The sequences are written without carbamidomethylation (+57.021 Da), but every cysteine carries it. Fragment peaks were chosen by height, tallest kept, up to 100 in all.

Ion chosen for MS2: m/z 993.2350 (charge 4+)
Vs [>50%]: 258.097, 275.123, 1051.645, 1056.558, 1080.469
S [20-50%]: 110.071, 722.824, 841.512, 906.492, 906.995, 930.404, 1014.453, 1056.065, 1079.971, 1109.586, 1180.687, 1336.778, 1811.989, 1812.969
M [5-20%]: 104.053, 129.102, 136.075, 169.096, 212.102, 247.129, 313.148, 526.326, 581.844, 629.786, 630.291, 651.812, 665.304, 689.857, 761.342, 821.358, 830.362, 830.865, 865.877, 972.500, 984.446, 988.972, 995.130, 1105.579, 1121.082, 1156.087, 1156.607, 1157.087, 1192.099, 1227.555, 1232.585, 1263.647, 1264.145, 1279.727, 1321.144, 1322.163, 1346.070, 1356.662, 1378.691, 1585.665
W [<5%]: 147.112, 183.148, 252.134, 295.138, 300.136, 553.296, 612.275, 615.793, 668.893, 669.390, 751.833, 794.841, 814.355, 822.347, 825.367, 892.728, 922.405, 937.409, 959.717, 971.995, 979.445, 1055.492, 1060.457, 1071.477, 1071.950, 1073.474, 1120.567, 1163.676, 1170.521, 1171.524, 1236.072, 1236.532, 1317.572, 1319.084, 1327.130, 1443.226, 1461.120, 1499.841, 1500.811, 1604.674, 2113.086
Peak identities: 147.11: y1, 841.51: y7, 1051.65: y9, 526.33: y9^2+, 1180.69: y10, 1336.78: y12, 668.89: y12^2+, 1499.84: y13, 1811.99: y16, 906.49: y16^2+, 972.00: y17^2+, 1056.07: y19^2+, 1120.57: y20^2+, 1156.09: y21^2+, 1263.65: y24^2+, 1321.14: y25^2+, 1356.66: y26^2+, 275.12: b2, 629.79: b11^2+, 665.30: b12^2+, 722.82: b13^2+, 794.84: b15^2+, 830.36: b16^2+, 865.88: b17^2+, 930.40: b18^2+, 1014.45: b20^2+, 1079.97: b21^2+, 1317.57: b25^2+, 1346.07: b26^2+, 1232.59: b35^3+, 129.10: y1-18, 1163.68: y10-17, 581.84: y10-18^2+, 821.36: b16-18^2+, 1071.48: b21-17^2+, 1227.56: b24-17^2+, 247.13: a2, 988.97: prec-17^4+, 169.10: PA internal, 212.10: PN internal, 295.14: PNT-18 internal, 300.14: PAM internal, 313.15: PNT internal, 612.28: PAMPNT internal, 104.05: M immonium, 110.07: H immonium, 136.08: Y immonium, 630.29: b11^2+ M+1, 669.39: y12^2+ M+1, 830.87: b16^2+ M+1, 907.00: y16^2+ M+1, 1056.56: y19^2+ M+1, 1080.47: b21^2+ M+1, 1264.15: y24^2+ M+1
Putative IDs: {"HHPSNKEEEGLAN[+0.9840]GSAAEPAMPNTYGVEPLPQEVLKK": "near certain, 99%"}
Modified residues: deamidation on N13
Share of listed intensity explained: 72%
Protein's organism: Homo sapiens
Order not fixed by the main ion series: P3-L11, G14-S15, P19-A20, P22-T24, P29-L30, P31-L35

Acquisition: Sample source (organism): Homo sapiens. Sample details: extract: whole proteome; method: triplex SILAC (light/medium/heavy), basic reversed-phase fractionation, Q Exactive; silac mix: light lenalidomide 1 uM, medium lenalidomide 10 uM, heavy DMSO; fraction: 23. Enzyme used for proteolysis: trypsin. Fragmentation type: HCD.